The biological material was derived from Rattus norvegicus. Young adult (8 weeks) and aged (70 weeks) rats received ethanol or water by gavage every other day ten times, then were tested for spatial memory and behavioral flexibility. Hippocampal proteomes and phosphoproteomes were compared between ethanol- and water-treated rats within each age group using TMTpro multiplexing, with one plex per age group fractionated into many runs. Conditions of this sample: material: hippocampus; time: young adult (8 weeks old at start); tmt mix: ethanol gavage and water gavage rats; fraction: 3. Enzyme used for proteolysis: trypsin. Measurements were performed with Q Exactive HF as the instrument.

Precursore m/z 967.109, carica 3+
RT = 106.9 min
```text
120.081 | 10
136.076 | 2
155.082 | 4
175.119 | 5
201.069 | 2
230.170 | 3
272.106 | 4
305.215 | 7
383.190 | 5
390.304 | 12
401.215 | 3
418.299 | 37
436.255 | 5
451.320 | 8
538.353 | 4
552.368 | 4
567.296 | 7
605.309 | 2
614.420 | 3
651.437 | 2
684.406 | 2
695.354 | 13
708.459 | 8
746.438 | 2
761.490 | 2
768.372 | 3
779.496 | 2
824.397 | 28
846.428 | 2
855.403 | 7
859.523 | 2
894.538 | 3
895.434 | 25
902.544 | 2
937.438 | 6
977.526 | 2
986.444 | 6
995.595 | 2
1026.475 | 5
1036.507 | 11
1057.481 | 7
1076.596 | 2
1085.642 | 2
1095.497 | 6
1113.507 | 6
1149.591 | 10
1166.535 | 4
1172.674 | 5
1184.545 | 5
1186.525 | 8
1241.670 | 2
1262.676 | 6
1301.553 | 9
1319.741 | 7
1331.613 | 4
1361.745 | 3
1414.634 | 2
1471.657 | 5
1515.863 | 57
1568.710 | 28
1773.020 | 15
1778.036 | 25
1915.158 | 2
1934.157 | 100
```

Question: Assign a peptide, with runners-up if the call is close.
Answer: (+304.21)-MMQEAMSAFPGIDEAMSYAEVMR
Certainty: almost certain, 99%

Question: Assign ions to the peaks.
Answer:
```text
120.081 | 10 [imm. F]
136.076 | 2 [imm. Y]
155.082 | 4 [none]
175.119 | 5 [y1]
201.069 | 2 [none]
230.170 | 3 [none]
272.106 | 4 [none]
305.215 | 7 [whole tag]
383.190 | 5 [internal PGID]
390.304 | 12 [none]
401.215 | 3 [none]
418.299 | 37 [none]
436.255 | 5 [b1]
451.320 | 8 [none]
538.353 | 4 [none]
552.368 | 4 [none]
567.296 | 7 [b2]
605.309 | 2 [y5]
614.420 | 3 [none]
651.437 | 2 [none]
684.406 | 2 [none]
695.354 | 13 [b3]
708.459 | 8 [none]
746.438 | 2 [none]
761.490 | 2 [none]
768.372 | 3 [y6]
779.496 | 2 [none]
824.397 | 28 [b4]
846.428 | 2 [none]
855.403 | 7 [y7]
859.523 | 2 [none]
894.538 | 3 [none]
895.434 | 25 [b5]
902.544 | 2 [none]
937.438 | 6 [none]
977.526 | 2 [none]
986.444 | 6 [y8]
995.595 | 2 [none]
1026.475 | 5 [b6]
1036.507 | 11 [none]
1057.481 | 7 [y9]
1076.596 | 2 [none]
1085.642 | 2 [none]
1095.497 | 6 [b7-H2O]
1113.507 | 6 [b7]
1149.591 | 10 [none]
1166.535 | 4 [b8-H2O]
1172.674 | 5 [none]
1184.545 | 5 [b8]
1186.525 | 8 [y10]
1241.670 | 2 [none]
1262.676 | 6 [none]
1301.553 | 9 [y11]
1319.741 | 7 [none]
1331.613 | 4 [b9]
1361.745 | 3 [none]
1414.634 | 2 [y12]
1471.657 | 5 [y13]
1515.863 | 57 [none]
1568.710 | 28 [y14]
1773.020 | 15 [none]
1778.036 | 25 [none]
1915.158 | 2 [none]
1934.157 | 100 [none]
```

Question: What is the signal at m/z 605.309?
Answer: At m/z 605.309 the ion is y5, which denotes the last 5 residues (AEVMR), charge 1+.

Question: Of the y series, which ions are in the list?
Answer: y1, y5, y6, y7, y8, y9, y10, y11, y12, y13 and y14.

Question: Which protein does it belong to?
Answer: ATPase Get3 (Get3, G3V9T7), residues 131 to 153.

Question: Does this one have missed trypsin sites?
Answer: None present.